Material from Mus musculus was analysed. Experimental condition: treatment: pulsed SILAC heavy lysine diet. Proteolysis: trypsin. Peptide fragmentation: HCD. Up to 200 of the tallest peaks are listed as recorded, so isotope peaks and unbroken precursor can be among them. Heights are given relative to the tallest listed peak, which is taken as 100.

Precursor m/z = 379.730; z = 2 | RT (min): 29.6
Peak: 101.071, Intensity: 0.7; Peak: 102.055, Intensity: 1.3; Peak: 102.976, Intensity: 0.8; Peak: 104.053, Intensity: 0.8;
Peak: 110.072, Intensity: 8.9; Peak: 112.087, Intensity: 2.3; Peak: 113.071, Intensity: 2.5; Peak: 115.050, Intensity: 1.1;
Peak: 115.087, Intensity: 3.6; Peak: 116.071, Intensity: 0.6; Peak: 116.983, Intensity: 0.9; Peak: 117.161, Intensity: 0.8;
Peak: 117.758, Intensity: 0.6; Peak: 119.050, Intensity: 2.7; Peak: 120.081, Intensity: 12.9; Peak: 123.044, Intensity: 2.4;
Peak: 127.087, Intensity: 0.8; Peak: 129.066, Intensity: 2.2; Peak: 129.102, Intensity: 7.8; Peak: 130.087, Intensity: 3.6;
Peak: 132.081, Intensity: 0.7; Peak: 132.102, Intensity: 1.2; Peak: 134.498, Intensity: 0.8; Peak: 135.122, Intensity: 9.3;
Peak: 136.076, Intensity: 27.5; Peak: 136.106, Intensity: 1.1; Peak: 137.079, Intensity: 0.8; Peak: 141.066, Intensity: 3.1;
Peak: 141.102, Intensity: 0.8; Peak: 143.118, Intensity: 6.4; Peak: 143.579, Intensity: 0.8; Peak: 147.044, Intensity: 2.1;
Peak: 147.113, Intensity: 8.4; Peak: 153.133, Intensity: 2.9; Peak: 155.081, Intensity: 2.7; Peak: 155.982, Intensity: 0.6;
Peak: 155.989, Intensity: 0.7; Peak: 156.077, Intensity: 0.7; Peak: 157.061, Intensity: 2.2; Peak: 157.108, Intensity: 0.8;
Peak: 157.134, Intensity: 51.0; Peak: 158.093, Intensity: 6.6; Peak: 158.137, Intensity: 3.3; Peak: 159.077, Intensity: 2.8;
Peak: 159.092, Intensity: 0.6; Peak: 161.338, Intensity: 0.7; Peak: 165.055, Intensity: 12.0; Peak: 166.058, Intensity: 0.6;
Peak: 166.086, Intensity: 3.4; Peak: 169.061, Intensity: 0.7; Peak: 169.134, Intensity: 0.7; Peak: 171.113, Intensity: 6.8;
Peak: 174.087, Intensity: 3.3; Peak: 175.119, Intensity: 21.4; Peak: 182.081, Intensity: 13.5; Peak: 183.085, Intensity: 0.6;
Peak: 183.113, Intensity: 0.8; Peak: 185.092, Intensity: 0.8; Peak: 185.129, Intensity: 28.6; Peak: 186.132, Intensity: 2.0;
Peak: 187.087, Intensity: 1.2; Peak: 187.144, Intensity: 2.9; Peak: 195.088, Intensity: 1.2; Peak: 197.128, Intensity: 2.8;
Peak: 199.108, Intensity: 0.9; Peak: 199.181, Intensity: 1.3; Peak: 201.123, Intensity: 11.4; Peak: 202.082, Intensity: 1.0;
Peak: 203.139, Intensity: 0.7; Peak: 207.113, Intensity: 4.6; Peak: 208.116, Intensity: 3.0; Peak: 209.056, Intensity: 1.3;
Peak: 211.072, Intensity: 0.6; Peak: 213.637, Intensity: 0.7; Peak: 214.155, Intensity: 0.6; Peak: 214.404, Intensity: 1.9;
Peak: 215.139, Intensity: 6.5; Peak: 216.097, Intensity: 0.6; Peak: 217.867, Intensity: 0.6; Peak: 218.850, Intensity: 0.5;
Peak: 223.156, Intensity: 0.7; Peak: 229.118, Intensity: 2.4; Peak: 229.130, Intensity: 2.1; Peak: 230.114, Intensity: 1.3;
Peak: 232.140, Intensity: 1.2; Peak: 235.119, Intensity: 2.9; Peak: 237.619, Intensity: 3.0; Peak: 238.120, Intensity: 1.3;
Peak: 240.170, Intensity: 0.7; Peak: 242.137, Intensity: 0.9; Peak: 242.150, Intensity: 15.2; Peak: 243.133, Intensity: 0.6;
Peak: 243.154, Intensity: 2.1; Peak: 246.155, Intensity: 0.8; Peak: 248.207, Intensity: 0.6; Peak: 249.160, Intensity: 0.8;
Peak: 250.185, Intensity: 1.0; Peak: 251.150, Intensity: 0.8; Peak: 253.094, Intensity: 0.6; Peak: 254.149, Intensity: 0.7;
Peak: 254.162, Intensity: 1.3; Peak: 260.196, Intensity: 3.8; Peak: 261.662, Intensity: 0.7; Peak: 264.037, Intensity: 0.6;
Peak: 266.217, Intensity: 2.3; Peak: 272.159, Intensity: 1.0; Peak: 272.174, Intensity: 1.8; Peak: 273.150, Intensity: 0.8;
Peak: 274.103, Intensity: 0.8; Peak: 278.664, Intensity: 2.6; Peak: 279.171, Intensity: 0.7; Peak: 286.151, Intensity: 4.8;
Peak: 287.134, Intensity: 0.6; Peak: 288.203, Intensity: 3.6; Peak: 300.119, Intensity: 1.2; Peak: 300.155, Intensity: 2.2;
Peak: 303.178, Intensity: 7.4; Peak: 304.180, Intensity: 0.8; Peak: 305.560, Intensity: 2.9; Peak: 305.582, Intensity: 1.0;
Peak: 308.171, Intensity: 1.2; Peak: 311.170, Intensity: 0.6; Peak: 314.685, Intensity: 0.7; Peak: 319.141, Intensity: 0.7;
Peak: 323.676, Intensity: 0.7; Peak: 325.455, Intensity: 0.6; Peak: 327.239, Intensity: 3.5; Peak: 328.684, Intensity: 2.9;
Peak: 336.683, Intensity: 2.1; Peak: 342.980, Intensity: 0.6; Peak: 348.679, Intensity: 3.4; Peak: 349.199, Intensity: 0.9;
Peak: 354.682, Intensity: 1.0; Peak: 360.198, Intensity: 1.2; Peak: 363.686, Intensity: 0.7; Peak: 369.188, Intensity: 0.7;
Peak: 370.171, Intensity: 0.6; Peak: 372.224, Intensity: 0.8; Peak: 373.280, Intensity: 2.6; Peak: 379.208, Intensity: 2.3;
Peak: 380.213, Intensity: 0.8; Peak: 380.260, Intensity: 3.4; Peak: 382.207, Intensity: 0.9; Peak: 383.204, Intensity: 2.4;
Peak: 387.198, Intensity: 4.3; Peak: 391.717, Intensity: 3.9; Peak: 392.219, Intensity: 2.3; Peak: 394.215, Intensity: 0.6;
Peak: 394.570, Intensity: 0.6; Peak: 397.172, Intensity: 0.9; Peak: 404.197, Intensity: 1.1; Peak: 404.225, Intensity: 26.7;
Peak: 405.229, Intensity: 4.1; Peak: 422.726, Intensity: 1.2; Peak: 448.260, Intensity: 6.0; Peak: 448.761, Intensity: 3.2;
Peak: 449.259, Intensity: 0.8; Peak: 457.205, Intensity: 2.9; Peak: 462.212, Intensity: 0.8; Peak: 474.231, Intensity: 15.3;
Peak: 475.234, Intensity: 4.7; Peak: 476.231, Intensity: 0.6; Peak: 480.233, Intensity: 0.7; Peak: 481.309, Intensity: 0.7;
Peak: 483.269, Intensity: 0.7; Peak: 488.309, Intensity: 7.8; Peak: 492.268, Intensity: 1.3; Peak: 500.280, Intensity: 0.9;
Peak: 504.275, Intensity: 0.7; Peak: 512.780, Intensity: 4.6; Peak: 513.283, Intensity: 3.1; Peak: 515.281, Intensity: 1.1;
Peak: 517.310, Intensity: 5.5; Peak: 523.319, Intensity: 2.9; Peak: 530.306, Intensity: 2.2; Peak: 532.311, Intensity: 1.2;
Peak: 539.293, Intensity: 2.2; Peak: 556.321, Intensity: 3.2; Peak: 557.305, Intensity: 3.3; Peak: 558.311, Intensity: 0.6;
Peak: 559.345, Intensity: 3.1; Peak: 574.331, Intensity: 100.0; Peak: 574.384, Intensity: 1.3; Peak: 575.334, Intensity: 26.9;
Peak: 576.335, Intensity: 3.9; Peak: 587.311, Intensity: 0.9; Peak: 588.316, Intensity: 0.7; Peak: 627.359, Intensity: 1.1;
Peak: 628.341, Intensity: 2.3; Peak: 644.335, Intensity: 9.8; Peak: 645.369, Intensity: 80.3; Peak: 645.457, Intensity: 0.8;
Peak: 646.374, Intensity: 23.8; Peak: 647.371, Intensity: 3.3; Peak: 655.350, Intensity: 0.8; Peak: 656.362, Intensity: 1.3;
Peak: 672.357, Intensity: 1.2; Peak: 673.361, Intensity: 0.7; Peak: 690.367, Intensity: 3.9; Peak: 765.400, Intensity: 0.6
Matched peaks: [(175.12, "y1+ +R"), (246.16, "y2+ +A"), (303.18, "y3+ +G"), (404.23, "y4+ +T"), (517.31, "y5+ +L"), (574.33, "y6+ +G"), (645.37, "y7+ +A"), (185.13, "b2+ +IA"), (242.15, "b3+ +G"), (157.11, "y1-H2O+"), (158.09, "y1-NH3+"), (229.13, "y2-NH3+"), (286.15, "y3-NH3+"), (387.20, "y4-NH3+"), (500.28, "y5-NH3+"), (556.32, "y6-H2O+"), (557.31, "y6-NH3+"), (278.66, "y6-H2O++"), (627.36, "y7-H2O+"), (628.34, "y7-NH3+"), (157.13, "a2+"), (214.16, "a3+"), (101.07, "AG-CO internal"), (129.07, "AG internal"), (141.07, "TG-H2O internal"), (143.12, "GL-CO internal"), (159.08, "TG internal"), (171.11, "GL internal"), (187.14, "LT-CO internal"), (197.13, "LT-H2O internal"), (215.14, "LT internal"), (230.11, "TGA internal"), (254.15, "GLT-H2O internal"), (272.16, "GLT internal"), (112.09, "Imm-R-NH3"), (158.14, "a2+ 13C"), (186.13, "b2+ 13C"), (243.15, "b3+ 13C"), (304.18, "y3+ 13C"), (405.23, "y4+ 13C"), (558.31, "y6-NH3+ 13C"), (575.33, "y6+ 13C"), (576.34, "y6+ 13C2"), (646.37, "y7+ 13C")]
Assignment: IAGLTGAR (99%)
PTMs: none
Theoretical neutral mass: 757.4446 Da
Protein's organism: Mus musculus
Measured neutral mass: 757.445 Da
Cleavage: one end was not made by the enzyme